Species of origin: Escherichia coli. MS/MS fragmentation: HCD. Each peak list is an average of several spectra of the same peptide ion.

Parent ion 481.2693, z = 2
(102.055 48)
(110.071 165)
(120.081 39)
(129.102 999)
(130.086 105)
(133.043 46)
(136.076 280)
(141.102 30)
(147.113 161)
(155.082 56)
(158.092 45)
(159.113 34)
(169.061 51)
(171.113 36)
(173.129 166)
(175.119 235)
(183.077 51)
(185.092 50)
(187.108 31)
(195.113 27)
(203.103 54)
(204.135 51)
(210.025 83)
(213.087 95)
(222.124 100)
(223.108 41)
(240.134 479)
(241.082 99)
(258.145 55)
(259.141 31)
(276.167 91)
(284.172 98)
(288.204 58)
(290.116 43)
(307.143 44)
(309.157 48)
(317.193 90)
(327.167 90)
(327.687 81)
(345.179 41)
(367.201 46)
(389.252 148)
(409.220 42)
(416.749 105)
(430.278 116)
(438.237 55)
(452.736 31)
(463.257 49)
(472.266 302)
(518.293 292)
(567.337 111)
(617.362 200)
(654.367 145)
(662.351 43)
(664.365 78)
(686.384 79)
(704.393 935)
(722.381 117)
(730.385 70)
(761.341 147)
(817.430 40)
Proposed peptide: EKSVELTR [near certain, 99%]
Elemental formula: C40H72N12O15 | Calculated mass: 960.5240 Da | Backbone bonds with an ion: 7 of 7 | Source protein: Acetyl-coenzyme A carboxylase carboxyl transferase subunit alpha (accA, P0ABD5) | Species: Escherichia coli
Labelled peaks: 102.055 (a1), 158.092 (y1-NH3), 159.113 (internal SV-CO), 175.119 (y1), 187.108 (internal SV), 240.134 (b2-H2O), 258.145 (b2), 259.141 (y2-NH3), 276.167 (y2), 327.167 (b3-H2O), 345.179 (b3), 389.252 (y3), 416.749 (y7(2+)), 472.266 (precursor-H2O(2+)), 518.293 (y4), 617.362 (y5), 704.393 (y6)